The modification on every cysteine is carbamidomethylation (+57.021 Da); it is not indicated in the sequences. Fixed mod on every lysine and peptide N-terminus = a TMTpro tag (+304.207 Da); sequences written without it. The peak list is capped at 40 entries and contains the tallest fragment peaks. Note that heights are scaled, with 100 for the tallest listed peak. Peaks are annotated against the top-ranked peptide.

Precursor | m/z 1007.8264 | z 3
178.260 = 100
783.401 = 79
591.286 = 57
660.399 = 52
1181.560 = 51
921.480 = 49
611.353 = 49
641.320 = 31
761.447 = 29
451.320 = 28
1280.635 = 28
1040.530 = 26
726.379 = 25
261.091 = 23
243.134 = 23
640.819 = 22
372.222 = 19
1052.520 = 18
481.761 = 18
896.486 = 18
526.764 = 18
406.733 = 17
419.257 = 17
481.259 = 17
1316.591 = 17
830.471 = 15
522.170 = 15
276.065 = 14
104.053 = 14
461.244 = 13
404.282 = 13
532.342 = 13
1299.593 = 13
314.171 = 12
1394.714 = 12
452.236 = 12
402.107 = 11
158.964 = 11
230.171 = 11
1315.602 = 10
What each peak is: y_1 +K at 451.320; y_2 +C at 611.353; y_3 +D at 726.379; y_4 +G at 783.401; y_5 +L at 896.486; y_7 +GS at 1040.530; y_9 +CD at 1315.602; b_1 +N at 419.257; b_2 +L at 532.342; b_3 +Q at 660.399; b_4 +T at 761.447; b_5 +C at 921.480; b_6 +M at 1052.520; b_7 +E at 1181.560; b_8 +V at 1280.635; int(LE) at 243.134; int(ME) at 261.091; int(CD) at 276.065; int(LEA) at 314.171; int(TCME) at 522.170; immonium M at 104.053
Plausible peptides:
1) NLQTCMEVLEALCDGSLGDCK, near certain
PTMs: only the fixed ones
Precursor error: +0.0 ppm
Share of listed intensity explained: 58%
Taxon: Mus musculus
Stretches of unproven order: L9-L12, C13-D14, G15-S16

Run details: Source organism: Mus musculus. Sample details: material: heart. Proteins were cut into peptides with trypsin. Run on Orbitrap Fusion Lumos, fragmented with HCD.